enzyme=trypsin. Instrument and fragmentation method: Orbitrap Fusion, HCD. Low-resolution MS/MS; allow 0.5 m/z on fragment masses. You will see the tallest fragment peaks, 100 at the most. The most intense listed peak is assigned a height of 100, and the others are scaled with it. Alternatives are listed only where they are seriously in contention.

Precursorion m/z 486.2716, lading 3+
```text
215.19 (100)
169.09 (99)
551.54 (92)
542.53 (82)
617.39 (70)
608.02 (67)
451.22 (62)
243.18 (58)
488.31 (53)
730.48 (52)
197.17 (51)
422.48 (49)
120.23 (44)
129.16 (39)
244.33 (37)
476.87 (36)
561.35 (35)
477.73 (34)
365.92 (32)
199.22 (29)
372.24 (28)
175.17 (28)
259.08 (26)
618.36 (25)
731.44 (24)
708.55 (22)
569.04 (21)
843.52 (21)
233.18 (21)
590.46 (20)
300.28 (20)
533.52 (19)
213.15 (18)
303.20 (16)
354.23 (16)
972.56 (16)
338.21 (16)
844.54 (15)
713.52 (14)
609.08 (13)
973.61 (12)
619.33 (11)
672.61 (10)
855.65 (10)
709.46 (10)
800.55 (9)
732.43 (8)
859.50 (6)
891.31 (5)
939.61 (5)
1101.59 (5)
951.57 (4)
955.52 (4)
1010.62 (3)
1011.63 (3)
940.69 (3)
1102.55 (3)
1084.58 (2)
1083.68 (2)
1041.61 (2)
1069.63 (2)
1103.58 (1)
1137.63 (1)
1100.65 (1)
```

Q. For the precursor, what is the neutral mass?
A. 1455.793 Da, i.e. (m/z − 1.00728) × 3.

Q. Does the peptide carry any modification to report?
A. Modifications to report: none.

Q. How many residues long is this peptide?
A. Number of residues: 12.

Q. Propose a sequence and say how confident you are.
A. ELLEELLEGKQR 99%

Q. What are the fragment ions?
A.
175.17 y1
303.20 y2
488.31 y4
617.39 y5
730.48 y6
365.92 y6(2+)
843.52 y7
422.48 y7(2+)
972.56 y8
1101.59 y9
551.54 y9(2+)
608.02 y10(2+)
243.18 b2
955.52 y8-NH3
1083.68 y9-H2O
1084.58 y9-NH3
338.21 b3-H2O
951.57 b8-H2O
1137.63 b10-NH3
569.04 b10-H2O(2+)
215.19 a2
618.36 y5 isotope
731.44 y6 isotope
973.61 y8 isotope
1102.55 y9 isotope

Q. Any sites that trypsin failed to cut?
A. Number missed: 1, directly after K10.

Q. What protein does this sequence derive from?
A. Cingulin (Cgn, P59242), residues 462 to 473.

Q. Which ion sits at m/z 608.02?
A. Assignment for m/z 608.02: y10(2+), i.e. the last 10 residues (LEELLEGKQR), charge 2+.